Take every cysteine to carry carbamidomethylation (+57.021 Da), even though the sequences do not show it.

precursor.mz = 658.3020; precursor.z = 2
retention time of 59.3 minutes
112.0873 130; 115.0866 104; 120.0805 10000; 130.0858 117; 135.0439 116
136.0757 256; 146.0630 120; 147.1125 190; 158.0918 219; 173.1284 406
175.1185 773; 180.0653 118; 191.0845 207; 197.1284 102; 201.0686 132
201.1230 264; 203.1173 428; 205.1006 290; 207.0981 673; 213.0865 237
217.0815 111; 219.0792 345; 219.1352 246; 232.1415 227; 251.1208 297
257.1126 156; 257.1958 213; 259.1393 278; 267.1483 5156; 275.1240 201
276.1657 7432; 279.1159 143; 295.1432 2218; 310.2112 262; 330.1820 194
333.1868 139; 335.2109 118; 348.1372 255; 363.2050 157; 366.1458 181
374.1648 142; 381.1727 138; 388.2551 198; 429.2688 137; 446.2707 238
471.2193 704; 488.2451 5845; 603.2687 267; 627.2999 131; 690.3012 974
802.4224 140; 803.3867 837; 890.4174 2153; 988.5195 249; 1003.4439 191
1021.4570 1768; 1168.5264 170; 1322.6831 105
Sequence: FFMSLSDPDTR (prob. 0.99)
Modifications: none; Formula: C58H86N14O19S; Cleavages seen: 9 of 10; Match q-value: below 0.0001; Protein: Pyruvate:ferredoxin (Flavodoxin) oxidoreductase (HMPREF9195_00206, A0AA87NRN2); Measured neutral mass: 1314.589 Da; Residues whose order the peaks leave open: P8-D9
Fragment ions:
mz,ion
112.0873,immonium R-17
120.0805,immonium F
158.0918,y1-17
173.1284,internal SL-28
175.1185,y1
191.0845,internal MS-28
201.0686,internal MS-18
201.1230,internal SL
213.0865,internal DP
217.0815,internal DT
219.0792,internal MS
251.1208,internal FM-28
259.1393,y2-17
267.1483,a2
276.1657,y2
279.1159,internal FM
295.1432,b2
348.1372,internal FMS-18
366.1458,internal FMS
374.1648,y3-17
471.2193,y4-17
488.2451,y4
603.2687,y5
690.3012,y6
803.3867,y7
890.4174,y8
1003.4439,y9-18
1021.4570,y9
1168.5264,y10

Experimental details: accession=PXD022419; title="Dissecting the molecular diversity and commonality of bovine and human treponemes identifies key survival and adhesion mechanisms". Conditions of this sample: material: cell pellet. Protease: trypsin. Spectra from Q Exactive.